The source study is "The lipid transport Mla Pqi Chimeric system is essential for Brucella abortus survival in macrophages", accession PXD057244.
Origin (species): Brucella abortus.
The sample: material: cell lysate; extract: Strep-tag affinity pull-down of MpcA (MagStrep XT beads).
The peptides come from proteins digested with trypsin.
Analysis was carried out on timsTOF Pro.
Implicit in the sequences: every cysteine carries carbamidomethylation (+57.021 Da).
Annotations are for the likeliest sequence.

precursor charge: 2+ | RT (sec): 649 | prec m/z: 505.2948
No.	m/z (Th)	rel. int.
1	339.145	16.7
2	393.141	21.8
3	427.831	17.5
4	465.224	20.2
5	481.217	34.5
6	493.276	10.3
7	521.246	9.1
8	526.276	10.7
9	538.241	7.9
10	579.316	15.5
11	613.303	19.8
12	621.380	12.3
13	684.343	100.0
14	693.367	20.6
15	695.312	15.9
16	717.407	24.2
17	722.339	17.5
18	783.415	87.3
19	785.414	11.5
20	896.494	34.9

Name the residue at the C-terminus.
Lysine [K].

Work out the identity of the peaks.
internal SHN (339.145), y5 (526.276), y6 (613.303), b6 (621.380), y7 (684.343), b7-H2O (717.407), y8 (783.415), y9 (896.494)

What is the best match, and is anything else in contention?
LIVASHNAGK
P(correct): 99%
Could also be: none found

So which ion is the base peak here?
The peak at m/z 684.343 is the ion y7, which here means the last 7 residues (ASHNAGK), charge 1+.

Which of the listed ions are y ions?
y5, y6, y7, y8 and y9.

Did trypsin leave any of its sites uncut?
None present.

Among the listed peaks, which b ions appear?
b6.